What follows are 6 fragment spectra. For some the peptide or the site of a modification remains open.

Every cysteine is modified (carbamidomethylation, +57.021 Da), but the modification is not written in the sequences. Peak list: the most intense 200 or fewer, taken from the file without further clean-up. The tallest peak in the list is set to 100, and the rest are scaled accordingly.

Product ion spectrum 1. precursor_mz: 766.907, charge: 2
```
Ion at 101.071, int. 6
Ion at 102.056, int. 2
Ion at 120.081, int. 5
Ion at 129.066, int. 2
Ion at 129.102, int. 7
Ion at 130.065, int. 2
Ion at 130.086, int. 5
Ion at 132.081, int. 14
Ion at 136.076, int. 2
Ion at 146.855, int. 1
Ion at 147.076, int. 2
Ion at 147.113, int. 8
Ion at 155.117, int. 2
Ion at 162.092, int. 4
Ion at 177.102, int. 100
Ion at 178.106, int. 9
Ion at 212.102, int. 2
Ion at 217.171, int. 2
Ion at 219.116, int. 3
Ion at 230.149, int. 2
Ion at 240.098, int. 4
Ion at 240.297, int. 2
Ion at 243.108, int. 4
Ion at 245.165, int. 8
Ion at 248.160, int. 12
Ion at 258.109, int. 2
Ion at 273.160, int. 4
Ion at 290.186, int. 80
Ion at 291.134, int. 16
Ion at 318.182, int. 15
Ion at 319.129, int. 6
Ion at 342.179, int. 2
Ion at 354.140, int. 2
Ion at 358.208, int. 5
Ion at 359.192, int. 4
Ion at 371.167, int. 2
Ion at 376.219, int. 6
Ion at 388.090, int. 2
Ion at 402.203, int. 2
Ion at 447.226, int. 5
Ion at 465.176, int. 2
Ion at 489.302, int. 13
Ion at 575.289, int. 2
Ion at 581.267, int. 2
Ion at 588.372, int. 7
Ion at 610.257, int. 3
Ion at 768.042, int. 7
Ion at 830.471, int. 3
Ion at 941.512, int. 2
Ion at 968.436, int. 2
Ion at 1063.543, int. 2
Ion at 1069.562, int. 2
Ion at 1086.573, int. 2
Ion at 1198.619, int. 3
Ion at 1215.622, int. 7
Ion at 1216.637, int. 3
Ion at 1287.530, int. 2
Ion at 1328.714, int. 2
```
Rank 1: unknown
Neutral mass: 1531.799 Da

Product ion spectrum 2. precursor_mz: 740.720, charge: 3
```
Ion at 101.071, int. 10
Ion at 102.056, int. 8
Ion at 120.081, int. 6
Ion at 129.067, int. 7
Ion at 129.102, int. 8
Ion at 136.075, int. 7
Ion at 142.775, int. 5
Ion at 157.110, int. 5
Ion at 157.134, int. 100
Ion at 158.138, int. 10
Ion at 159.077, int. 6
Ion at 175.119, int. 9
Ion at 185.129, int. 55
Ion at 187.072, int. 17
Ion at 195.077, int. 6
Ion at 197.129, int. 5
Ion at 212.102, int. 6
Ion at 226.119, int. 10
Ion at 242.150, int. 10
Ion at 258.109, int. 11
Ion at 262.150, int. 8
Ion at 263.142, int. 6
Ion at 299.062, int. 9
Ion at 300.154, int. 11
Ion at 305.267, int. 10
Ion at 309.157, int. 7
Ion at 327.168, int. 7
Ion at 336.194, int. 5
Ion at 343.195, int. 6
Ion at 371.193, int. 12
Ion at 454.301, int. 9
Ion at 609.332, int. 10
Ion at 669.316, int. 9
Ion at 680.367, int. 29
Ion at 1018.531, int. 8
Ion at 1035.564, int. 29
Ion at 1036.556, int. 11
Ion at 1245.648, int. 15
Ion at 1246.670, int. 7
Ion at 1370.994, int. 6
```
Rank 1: none found
Neutral mass: 2219.138 Da

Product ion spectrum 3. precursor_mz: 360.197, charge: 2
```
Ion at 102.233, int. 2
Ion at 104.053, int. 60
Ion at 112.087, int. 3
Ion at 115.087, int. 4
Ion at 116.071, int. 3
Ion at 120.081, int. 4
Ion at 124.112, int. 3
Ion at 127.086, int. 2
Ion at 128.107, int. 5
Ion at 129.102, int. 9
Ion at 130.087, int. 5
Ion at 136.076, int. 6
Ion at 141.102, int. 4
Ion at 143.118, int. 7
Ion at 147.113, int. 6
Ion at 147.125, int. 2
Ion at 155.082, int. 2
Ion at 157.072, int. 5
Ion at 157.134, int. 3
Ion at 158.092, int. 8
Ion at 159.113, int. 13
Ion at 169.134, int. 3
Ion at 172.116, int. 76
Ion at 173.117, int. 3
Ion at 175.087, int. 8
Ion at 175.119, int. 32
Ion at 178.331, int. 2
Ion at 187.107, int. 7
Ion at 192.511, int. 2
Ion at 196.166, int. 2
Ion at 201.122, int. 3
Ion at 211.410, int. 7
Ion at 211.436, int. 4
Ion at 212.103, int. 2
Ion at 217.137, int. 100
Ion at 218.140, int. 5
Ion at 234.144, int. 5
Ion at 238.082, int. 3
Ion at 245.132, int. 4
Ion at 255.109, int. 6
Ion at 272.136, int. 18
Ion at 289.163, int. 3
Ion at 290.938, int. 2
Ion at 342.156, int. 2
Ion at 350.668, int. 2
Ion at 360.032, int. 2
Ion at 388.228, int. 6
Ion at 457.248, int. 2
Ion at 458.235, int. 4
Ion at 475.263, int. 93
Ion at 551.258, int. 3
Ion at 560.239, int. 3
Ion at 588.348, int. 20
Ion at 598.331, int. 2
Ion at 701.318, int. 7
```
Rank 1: unidentified
Neutral mass: 718.379 Da

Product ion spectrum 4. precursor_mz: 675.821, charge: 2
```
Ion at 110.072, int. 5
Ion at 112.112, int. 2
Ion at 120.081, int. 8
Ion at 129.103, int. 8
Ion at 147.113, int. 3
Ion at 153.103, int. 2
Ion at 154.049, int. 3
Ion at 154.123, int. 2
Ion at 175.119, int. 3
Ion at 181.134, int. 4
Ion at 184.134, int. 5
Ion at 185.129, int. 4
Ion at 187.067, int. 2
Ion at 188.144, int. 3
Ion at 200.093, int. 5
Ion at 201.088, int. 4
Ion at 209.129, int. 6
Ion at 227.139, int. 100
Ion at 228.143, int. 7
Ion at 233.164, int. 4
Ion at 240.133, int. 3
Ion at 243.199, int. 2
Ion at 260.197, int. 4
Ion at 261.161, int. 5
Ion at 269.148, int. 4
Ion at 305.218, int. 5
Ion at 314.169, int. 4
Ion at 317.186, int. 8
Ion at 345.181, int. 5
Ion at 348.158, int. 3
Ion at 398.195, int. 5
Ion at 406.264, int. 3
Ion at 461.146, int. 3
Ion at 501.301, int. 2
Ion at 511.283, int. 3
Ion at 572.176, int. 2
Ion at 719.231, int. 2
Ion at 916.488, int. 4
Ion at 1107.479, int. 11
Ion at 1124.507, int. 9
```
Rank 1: unknown
Neutral mass: 1349.627 Da

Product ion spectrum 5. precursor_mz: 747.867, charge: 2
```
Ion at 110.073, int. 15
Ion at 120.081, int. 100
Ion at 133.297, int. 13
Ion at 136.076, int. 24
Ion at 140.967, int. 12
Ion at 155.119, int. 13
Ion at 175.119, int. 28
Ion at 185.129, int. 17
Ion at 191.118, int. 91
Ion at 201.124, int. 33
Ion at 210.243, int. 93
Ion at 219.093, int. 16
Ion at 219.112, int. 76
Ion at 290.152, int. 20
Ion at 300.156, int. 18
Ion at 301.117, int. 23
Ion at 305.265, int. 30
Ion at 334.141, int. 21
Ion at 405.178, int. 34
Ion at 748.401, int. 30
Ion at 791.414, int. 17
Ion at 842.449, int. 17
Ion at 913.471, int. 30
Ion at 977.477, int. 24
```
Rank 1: AFADIADGIDALM(ox)R
Posterior probability: 85%
Chemical formula: C64H103N17O22S
Matched intensity: 56%
Neutral mass: 1493.719 Da
Fragment annotation:
120.08	imm. F
175.12	y1
185.13	internal IA
191.12	a2
219.11	b2
290.15	b3
300.16	internal ADI
334.14	internal FAD
405.18	b4
791.41	y7
977.48	y9

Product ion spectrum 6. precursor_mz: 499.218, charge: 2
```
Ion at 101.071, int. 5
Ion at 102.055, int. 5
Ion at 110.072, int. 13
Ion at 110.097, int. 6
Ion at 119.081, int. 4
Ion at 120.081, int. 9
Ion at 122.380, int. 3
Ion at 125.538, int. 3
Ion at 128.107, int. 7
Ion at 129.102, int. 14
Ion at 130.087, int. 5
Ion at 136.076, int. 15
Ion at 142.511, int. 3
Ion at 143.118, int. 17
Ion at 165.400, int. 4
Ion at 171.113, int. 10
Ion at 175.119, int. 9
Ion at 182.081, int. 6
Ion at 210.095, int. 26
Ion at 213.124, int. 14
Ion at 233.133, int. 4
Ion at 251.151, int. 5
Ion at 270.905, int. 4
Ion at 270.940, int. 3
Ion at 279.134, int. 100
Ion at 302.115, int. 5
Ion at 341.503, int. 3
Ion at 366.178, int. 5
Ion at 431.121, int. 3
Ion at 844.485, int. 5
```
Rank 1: VANDM(ox)ATPY
Posterior probability: 50%
Neutral mass: 996.421 Da
Fragment annotation:
136.08	imm. Y
143.12	a2
171.11	b2
182.08	y1
279.13	y2

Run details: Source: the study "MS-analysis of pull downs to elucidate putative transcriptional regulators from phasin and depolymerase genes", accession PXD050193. The sample was prepared from Cupriavidus necator H16. Protein digestion was performed with trypsin. Instrument: Q Exactive HF. Peaks come from MaxQuant's processed lists, in which most multiply charged fragments are given as 1+.